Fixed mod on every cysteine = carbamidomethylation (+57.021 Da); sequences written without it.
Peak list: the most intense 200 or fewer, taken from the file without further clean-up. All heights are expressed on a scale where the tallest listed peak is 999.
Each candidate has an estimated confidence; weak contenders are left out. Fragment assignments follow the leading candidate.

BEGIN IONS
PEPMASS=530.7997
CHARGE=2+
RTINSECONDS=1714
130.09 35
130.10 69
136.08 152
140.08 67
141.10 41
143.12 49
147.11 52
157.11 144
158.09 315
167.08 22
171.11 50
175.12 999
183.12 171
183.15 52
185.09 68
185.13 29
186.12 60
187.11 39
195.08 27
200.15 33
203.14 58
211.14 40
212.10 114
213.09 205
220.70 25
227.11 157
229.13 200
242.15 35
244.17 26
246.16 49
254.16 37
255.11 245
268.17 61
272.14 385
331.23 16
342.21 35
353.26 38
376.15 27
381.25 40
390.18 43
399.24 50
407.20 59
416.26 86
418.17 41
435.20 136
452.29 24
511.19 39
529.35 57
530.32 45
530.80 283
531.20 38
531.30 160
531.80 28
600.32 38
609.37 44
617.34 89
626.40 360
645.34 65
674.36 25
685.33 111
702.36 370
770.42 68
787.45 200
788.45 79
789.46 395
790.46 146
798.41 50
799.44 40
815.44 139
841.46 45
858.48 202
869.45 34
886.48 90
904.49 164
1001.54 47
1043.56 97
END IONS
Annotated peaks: 175.12 (y1 +R) | 246.16 (y2 +A) | 416.26 (y4 +GL) | 626.40 (y6 +PL) | 789.46 (y7 +Y) | 904.49 (y8 +D) | 272.14 (b2 +RD) | 435.20 (b3 +Y) | 645.34 (b5 +PL) | 702.36 (b6 +G) | 815.44 (b7 +L) | 886.48 (b8 +A) | 157.11 (y1-H2O) | 158.09 (y1-NH3) | 229.13 (y2-NH3) | 342.21 (y3-NH3) | 399.24 (y4-NH3) | 609.37 (y6-NH3) | 255.11 (b2-NH3) | 418.17 (b3-NH3) | 685.33 (b6-NH3) | 798.41 (b7-NH3) | 869.45 (b8-NH3) | 407.20 (a3) | 617.34 (a5) | 674.36 (a6) | 787.45 (a7) | 858.48 (a8) | 530.80 (p²⁺) | 143.12 (int(LG-CO)) | 171.11 (int(LG)) | 183.15 (int(PL-CO)) | 185.13 (int(LA)) | 211.14 (int(PL)) | 242.15 (int(GLA)) | 268.17 (int(PLG)) | 376.15 (int(DYP)) | 381.25 (int(PLGL)) | 452.29 (int(PLGLA)) | 136.08 (imm(Y)) | 531.30 (p²⁺ M+1) | 531.80 (p²⁺ M+2) | 788.45 (a7 M+1) | 790.46 (y7 M+1)
Peptide call: RDYPLGLAR (almost certain, 99%)
Mods: none; Elemental formula: C47H77N15O13; Calculated monoisotopic mass: 1059.5825 Da; Error: +2.2 ppm; Explained intensity: 77%; Cleavages seen: 7 of 8; Observed mass: 1059.585 Da

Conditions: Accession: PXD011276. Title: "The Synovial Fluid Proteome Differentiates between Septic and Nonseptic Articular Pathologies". Sample source (organism): Equus caballus. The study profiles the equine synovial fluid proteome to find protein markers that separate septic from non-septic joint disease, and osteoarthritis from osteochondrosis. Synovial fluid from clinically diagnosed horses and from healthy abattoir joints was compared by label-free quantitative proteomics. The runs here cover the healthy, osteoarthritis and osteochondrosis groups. Protease for the digest: trypsin. Instrument used: Q Exactive.